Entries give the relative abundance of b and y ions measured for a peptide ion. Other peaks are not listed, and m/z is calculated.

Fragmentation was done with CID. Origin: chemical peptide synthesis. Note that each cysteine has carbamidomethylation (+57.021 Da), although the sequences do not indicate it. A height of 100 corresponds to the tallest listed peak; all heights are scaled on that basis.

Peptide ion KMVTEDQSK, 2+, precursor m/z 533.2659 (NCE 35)
<pre>
234.145|3 <y2>,
260.143|9 <b2>,
354.164|9 <y6++>,
359.211|8 <b3>,
362.203|20 <y3>,
403.698|7 <y7++>,
416.697|4 <b7++>,
460.259|8 <b4>,
469.218|9 <y8++>,
477.230|18 <y4>,
589.301|8 <b5>,
606.273|12 <y5>,
704.328|41 <b6>,
707.321|50 <y6>,
806.389|83 <y7>,
832.387|7 <b7>,
919.419|9 <b8>,
937.430|100 <y8>
</pre>

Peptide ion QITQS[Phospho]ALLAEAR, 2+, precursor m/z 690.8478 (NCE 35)
<pre>
242.150|7 <b2>,
246.156|47 <y2>,
336.706|1 <y6++>,
343.198|4 <b3>,
372.224|2 <y7++>,
375.199|65 <y3>,
446.236|100 <y4>,
455.723|6 <y8++>,
471.256|5 <b4>,
519.753|14 <y9++>,
559.320|94 <y5>,
570.276|29 <y10++>,
626.818|12 <y11++>,
638.255|10 <b5>,
672.404|84 <y6>,
709.292|2 <b6>,
743.441|17 <y7>,
822.376|7 <b7>,
910.439|27 <y8>,
935.460|5 <b8>,
1006.497|6 <b9>,
1038.498|4 <y9>,
1135.539|7 <b10>,
1139.546|26 <y10>,
1206.577|3 <b11>,
1252.630|1 <y11>
</pre>

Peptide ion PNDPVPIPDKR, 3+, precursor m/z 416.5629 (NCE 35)
<pre>
152.111|4 <y2++>,
175.119|6 <y1>,
212.103|6 <b2>,
258.150|33 <y4++>,
303.214|20 <y2>,
314.692|1 <y5++>,
327.130|23 <b3>,
363.219|40 <y6++>,
424.183|15 <b4>,
461.279|35 <y8++>,
515.294|100 <y4>,
518.793|16 <y9++>,
523.251|65 <b5>,
537.285|3 <b10++>,
575.814|14 <y10++>,
620.304|11 <b6>,
628.378|4 <y5>,
725.430|25 <y6>,
733.388|9 <b7>,
945.468|5 <b9>
</pre>

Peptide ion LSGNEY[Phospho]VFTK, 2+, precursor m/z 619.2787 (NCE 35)
<pre>
201.123|14 <b2>,
248.160|13 <y2>,
258.145|2 <b3>,
369.167|1 <y5++>,
372.188|8 <b4>,
395.229|32 <y3>,
433.688|3 <y6++>,
490.710|12 <y7++>,
494.297|27 <y4>,
501.230|21 <b5>,
519.221|49 <y8++>,
562.737|100 <y9++>,
737.327|82 <y5>,
744.260|6 <b6>,
843.328|15 <b7>,
866.370|50 <y6>,
980.412|21 <y7>,
990.397|8 <b8>,
1037.434|94 <y8>,
1091.444|6 <b9>,
1124.466|27 <y9>
</pre>

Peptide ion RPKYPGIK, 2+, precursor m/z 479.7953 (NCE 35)
<pre>
147.113|19 <y1>,
207.639|2 <y4++>,
254.161|31 <b2>,
260.197|10 <y2>,
317.218|19 <y3>,
321.690|4 <b5++>,
350.200|2 <b6++>,
382.256|19 <b3>,
401.745|48 <y7++>,
406.742|54 <b7++>,
414.271|50 <y4>,
545.319|40 <b4>,
577.334|12 <y5>,
642.372|21 <b5>,
699.394|27 <b6>,
705.429|4 <y6>,
802.482|15 <y7>,
812.478|100 <b7>
</pre>

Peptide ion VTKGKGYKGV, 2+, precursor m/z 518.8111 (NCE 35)
<pre>
201.123|7 <b2>,
303.203|10 <y3>,
329.218|6 <b3>,
386.240|3 <b4>,
418.753|59 <y8++>,
431.761|96 <b8++>,
460.272|68 <b9++>,
466.266|1 <y4>,
469.277|100 <y9++>,
514.335|3 <b5>,
523.287|3 <y5>,
571.356|3 <b6>,
651.382|6 <y6>,
708.404|51 <y7>,
734.420|9 <b7>,
836.499|25 <y8>,
862.515|6 <b8>,
919.536|7 <b9>,
937.547|3 <y9>
</pre>

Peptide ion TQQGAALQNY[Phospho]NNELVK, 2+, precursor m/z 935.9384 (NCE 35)
<pre>
358.172|6 <b3>,
359.265|11 <y3>,
415.194|4 <b4>,
486.231|7 <b5>,
488.308|5 <y4>,
557.268|9 <b6>,
601.266|4 <y9++>,
602.351|10 <y5>,
657.808|7 <y10++>,
670.352|17 <b7>,
693.327|5 <y11++>,
716.394|21 <y6>,
728.845|3 <y12++>,
757.356|27 <y13++>,
798.410|16 <b8>,
821.385|72 <y14++>,
885.415|7 <y15++>,
912.453|14 <b9>,
959.423|21 <y7>,
1073.466|100 <y8>,
1155.483|9 <b10>,
1201.525|10 <y9>,
1269.526|7 <b11>,
1314.609|83 <y10>,
1383.569|5 <b12>,
1385.646|69 <y11>,
1456.683|12 <y12>,
1512.611|10 <b13>,
1513.705|40 <y13>,
1625.696|8 <b14>,
1724.764|16 <b15>
</pre>

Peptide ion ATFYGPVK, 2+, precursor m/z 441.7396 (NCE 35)
<pre>
147.113|4 <y1>,
173.092|25 <b2>,
320.160|3 <b3>,
343.234|4 <y3>,
355.697|35 <y6++>,
400.255|23 <y4>,
406.221|10 <y7++>,
483.224|7 <b4>,
540.245|3 <b5>,
563.319|35 <y5>,
710.387|100 <y6>,
736.366|7 <b7>,
811.435|3 <y7>
</pre>

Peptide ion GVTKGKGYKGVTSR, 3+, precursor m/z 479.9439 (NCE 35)
<pre>
175.119|8 <y1>,
324.195|3 <y6++>,
363.199|8 <y3>,
396.224|11 <b8++>,
405.727|3 <y7++>,
434.238|18 <y8++>,
443.261|5 <b5>,
460.272|100 <b9++>,
462.267|13 <y4>,
498.285|8 <y9++>,
519.289|58 <y5>,
526.796|45 <y10++>,
538.317|8 <b11++>,
571.356|5 <b6>,
590.844|29 <y11++>,
628.378|5 <b7>,
632.356|5 <b13++>,
641.367|87 <y12++>,
647.383|5 <y6>,
690.902|3 <y13++>,
791.441|3 <b8>,
867.468|3 <y8>
</pre>

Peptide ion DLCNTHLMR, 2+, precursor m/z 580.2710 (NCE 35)
<pre>
175.119|8 <y1>,
229.118|10 <b2>,
306.159|25 <y2>,
371.153|2 <b6++>,
386.200|6 <y6++>,
389.149|15 <b3>,
419.243|31 <y3>,
427.695|2 <b7++>,
466.215|100 <y7++>,
493.215|5 <b8++>,
503.192|4 <b4>,
522.758|72 <y8++>,
556.302|42 <y4>,
604.240|8 <b5>,
657.350|26 <y5>,
741.298|16 <b6>,
771.393|48 <y6>,
854.383|18 <b7>,
931.424|29 <y7>,
985.423|16 <b8>
</pre>

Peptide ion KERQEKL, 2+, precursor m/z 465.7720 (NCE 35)
<pre>
258.145|1 <b2>,
260.197|5 <y2>,
336.177|2 <b5++>,
400.225|100 <b6++>,
401.725|7 <y6++>,
414.246|2 <b3>,
542.305|5 <b4>,
671.347|18 <b5>,
673.399|7 <y5>,
799.442|1 <b6>,
802.442|8 <y6>
</pre>

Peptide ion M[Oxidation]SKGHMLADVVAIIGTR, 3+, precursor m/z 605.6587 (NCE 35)
<pre>
175.119|3 <y1>,
235.075|5 <b2>,
276.167|14 <y2>,
279.129|2 <b5++>,
280.182|3 <y5++>,
333.188|53 <y3>,
344.649|9 <b6++>,
363.170|3 <b3>,
365.235|1 <y7++>,
401.191|23 <b7++>,
414.769|3 <y8++>,
420.191|2 <b4>,
436.710|17 <b8++>,
446.272|56 <y4>,
472.282|6 <y9++>,
494.223|62 <b9++>,
507.801|5 <y10++>,
543.757|100 <b10++>,
557.250|10 <b5>,
559.356|61 <y5>,
564.343|5 <y11++>,
593.291|71 <b11++>,
628.810|96 <b12++>,
629.863|11 <y12++>,
630.393|95 <y6>,
685.352|56 <b13++>,
688.291|7 <b6>,
698.392|2 <y13++>,
726.903|7 <y14++>,
729.462|72 <y7>,
741.894|99 <b14++>,
770.405|53 <b15++>,
790.951|6 <y15++>,
801.375|9 <b7>,
820.929|11 <b16++>,
828.530|15 <y8>,
834.467|6 <y16++>,
872.412|5 <b8>,
943.557|17 <y9>,
987.439|2 <b9>,
1014.594|11 <y10>,
1086.507|3 <b10>,
1127.678|2 <y11>
</pre>